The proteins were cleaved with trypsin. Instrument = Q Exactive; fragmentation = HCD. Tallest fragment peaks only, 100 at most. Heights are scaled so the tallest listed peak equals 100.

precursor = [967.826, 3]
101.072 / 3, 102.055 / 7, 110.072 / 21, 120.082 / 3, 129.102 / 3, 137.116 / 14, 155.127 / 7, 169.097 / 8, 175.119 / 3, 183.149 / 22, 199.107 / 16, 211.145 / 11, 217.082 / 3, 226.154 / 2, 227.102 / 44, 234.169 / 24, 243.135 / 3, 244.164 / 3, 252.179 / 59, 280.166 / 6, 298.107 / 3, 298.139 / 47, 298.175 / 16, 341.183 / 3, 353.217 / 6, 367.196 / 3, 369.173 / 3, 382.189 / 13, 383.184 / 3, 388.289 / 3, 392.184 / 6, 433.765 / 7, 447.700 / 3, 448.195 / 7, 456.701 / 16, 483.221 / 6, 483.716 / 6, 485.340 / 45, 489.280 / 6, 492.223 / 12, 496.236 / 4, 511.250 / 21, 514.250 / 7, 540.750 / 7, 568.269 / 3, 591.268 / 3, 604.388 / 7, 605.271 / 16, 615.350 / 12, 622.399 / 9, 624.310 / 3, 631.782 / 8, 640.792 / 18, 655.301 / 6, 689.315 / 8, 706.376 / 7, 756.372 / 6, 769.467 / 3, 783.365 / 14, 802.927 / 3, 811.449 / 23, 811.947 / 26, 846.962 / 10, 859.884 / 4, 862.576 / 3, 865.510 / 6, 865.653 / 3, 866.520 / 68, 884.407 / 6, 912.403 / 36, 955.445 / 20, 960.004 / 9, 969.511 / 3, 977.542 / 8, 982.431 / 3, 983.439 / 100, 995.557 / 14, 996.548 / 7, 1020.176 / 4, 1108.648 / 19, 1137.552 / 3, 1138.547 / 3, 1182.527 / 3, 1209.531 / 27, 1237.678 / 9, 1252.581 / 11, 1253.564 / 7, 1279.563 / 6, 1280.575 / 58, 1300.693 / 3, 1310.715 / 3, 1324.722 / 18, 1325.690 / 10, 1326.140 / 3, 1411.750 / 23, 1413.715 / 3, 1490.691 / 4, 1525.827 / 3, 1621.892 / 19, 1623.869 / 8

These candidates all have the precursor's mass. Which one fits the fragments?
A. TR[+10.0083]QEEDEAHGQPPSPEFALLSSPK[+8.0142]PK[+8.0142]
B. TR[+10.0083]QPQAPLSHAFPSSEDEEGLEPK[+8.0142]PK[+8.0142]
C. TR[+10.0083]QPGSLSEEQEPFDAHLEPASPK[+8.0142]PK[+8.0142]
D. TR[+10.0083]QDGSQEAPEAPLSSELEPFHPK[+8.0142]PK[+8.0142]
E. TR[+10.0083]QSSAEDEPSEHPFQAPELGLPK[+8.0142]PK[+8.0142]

TR[+10.0083]QDGSQEAPEAPLSSELEPFHPK[+8.0142]PK[+8.0142], labeled D. Matches among the b and y ions: 4 for A, 4 for B, 4 for C, 34 for D and 4 for E.

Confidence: high
What each peak is: 101.07 is imm Q, 102.06 is imm E, 110.07 is imm H, 120.08 is imm F, 137.12 is y1-18, 155.13 is y1, 169.10 is int(AP), 183.15 is int(PL-28), 199.11 is int(PE-28), 211.15 is int(PL), 217.08 is int(SE), 227.10 is int(PE), 234.17 is y2-18, 243.14 is int(EL), 252.18 is y2, 280.17 is int(PLS-18), 298.14 is int(EAP), 298.18 is int(PLS), 369.17 is int(APEA), 382.19 is int(PFH), 383.18 is b7-18(2+), 388.29 is y3, 392.18 is b7(2+), 433.77 is y7(2+), 447.70 is b8-18(2+), 448.20 is b8-17(2+), 456.70 is b8(2+), 483.22 is b9-18(2+), 483.72 is b9-17(2+), 485.34 is y4, 489.28 is y8-18(2+), 492.22 is b9(2+), 511.25 is b4, 514.25 is int(PLSSE), 540.75 is b10(2+), 568.27 is b5, 605.27 is b11(2+), 615.35 is int(PFHPK[+8.0142]), 622.40 is y5, 631.78 is b12-18(2+), 640.79 is b12(2+), 655.30 is b6, 689.32 is b13(2+), 706.38 is y12(2+), 769.47 is y6, 783.37 is b7, 802.93 is y14-17(2+), 811.45 is y14(2+), 811.95 is y14(2+)+i, 846.96 is y15(2+), 866.52 is y7, 884.41 is a8, 912.40 is b8, 955.45 is a9, 960.00 is y17(2+), 977.54 is y8-18, 983.44 is b9, 995.56 is y8, 1108.65 is y9, 1209.53 is b11, 1237.68 is y10, 1252.58 is a12, 1280.58 is b12, 1324.72 is y11, 1411.75 is y12, 1490.69 is b14, 1621.89 is y14